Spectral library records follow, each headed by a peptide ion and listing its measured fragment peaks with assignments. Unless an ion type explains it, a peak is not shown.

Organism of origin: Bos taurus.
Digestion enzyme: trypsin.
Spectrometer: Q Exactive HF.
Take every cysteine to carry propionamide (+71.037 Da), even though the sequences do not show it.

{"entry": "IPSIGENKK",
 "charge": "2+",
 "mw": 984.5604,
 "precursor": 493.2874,
 "mass": [70.066, 84.045, 84.081, 86.097, 102.055, 129.102, 130.086, 147.113, 157.097, 183.149, 185.092, 201.123, 211.146, 280.165, 298.175, 388.219, 389.251, 427.738, 436.745, 575.313, 688.394, 775.424, 872.480],
 "rel": [498, 53, 168, 482, 41, 242, 79, 173, 35, 58, 116, 33, 50, 48, 39, 30, 35, 76, 999, 103, 69, 213, 135],
 "ion": ["imm P", "imm E-H2O", "imm K-NH3", "imm L/I", "imm E", "y1-H2O", "y1-NH3", "y1", "internal PS-CO", "a2", "internal PS", "internal SI", "b2", "b3-H2O", "b3", "y7++", "y3", "y8-H2O++", "y8++", "y5", "y6", "y7", "y8"]}
Chance of being right: 99%

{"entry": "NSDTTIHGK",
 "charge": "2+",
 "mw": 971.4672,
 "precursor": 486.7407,
 "mass": [87.056, 88.040, 110.071, 129.103, 147.112, 174.087, 202.082, 204.133, 341.192, 420.710, 429.720, 555.328, 656.364, 771.386],
 "rel": [978, 554, 298, 297, 325, 948, 999, 265, 928, 406, 454, 415, 568, 666],
 "ion": ["a1", "imm D", "imm H", "y1-H2O", "y1", "a2", "b2", "y2", "y3", "y8-H2O++", "y8++", "y5", "y6", "y7"]}
Chance of being right: 99%

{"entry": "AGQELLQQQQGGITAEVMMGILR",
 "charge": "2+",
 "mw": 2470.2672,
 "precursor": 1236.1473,
 "mass": [175.119, 240.097, 257.124, 288.203, 368.155, 370.205, 371.193, 386.165, 428.210, 458.306, 481.238, 499.249, 589.357, 612.336, 720.389, 740.380, 819.452, 868.452, 921.962, 948.493, 1019.525, 1120.580, 1233.652, 1290.686, 1347.714, 1475.771, 1586.812, 1603.809, 1714.848, 1731.890, 1842.906, 1859.944, 1973.005],
 "rel": [318, 139, 242, 305, 128, 170, 147, 295, 151, 295, 167, 394, 199, 306, 385, 238, 374, 143, 140, 295, 414, 848, 144, 318, 999, 546, 260, 585, 242, 771, 281, 514, 294],
 "ion": ["y1", "b3-NH3", "b3", "y2", "b4-H2O", "internal LQQ", "internal QEL", "b4", "internal GQEL", "y4", "b5-H2O", "b5", "y5", "b6", "y6", "b7", "y7", "b8", "y17-NH3++", "y8", "y9", "y10", "y11", "y12", "y13", "y14", "y15-NH3", "y15", "y16-NH3", "y16", "y17-NH3", "y17", "y18"]}
Chance of being right: 90%

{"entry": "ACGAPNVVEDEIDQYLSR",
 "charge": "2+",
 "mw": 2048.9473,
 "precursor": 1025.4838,
 "mass": [175.120, 212.103, 246.092, 303.113, 311.173, 538.296, 666.358, 781.368, 838.911, 1023.496, 1138.552, 1267.575, 1366.648, 1676.811],
 "rel": [233, 372, 237, 807, 444, 203, 312, 278, 295, 235, 425, 732, 874, 999],
 "ion": ["y1", "internal PN", "b2", "b3", "internal PNV", "y4", "y5", "y6", "y14++", "y8", "y9", "y10", "y11", "y14"]}
Chance of being right: 99%